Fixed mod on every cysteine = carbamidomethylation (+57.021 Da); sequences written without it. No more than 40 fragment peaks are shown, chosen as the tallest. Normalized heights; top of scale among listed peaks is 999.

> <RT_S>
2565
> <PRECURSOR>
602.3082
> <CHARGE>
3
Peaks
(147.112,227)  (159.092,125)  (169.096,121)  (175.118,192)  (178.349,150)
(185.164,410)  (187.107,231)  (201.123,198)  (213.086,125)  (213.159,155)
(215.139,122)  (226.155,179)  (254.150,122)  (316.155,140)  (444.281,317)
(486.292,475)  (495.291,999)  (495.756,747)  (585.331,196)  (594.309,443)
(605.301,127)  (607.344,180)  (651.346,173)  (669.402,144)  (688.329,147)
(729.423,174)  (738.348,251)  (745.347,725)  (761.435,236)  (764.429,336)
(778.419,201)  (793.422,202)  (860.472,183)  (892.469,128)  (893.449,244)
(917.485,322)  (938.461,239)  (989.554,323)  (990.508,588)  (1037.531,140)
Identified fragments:
m/z 175.118: y1
m/z 316.155: y5++
m/z 688.329: y6
m/z 745.347: y7
m/z 594.309: y11++
m/z 169.096: b2-NH3
Sequences that fit:
  GKFDAVLDTIGGPETER, 90%
Modifications: none
Error: +1.4 ppm
Bonds covered: 5 of 16
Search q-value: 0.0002
Precursor neutral mass: 1803.903 Da

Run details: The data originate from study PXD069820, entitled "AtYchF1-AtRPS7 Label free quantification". The sample was taken from Arabidopsis thaliana. The sample: material: whole seedlings; time: 11 days old. The digesting enzyme was trypsin. Instrument: Orbitrap Fusion Lumos; fragmentation: HCD.